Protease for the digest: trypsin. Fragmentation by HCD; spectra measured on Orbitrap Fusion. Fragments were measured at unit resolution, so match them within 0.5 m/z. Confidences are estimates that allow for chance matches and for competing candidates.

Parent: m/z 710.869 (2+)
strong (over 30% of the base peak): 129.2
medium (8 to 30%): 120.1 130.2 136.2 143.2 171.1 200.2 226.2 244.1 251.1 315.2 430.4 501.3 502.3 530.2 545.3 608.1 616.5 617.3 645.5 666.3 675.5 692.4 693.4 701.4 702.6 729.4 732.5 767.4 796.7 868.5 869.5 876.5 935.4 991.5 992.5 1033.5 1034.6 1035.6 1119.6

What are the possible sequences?
AKDADDLFDKLGI (0.99)

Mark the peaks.
430.4: y4
545.3: y5
692.4: y6
1035.6: y9
200.2: b2
315.2: b3
501.3: b5
729.4: b7
876.5: b8
991.5: b9
1119.6: b10
645.5: b12^2
171.1: y2-H2O
675.5: y12^2 or y6-NH3
120.1: immonium F
992.5: b9 iso1

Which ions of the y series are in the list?
y4, y5, y6 and y9.

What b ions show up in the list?
b2, b3, b5, b7, b8, b9, b10 and b12.

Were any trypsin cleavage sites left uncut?
2 skipped, after K2 and K10.

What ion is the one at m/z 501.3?
m/z: 501.3 | Ion: b5 | Description: the first 5 residues (AKDAD), charge 1+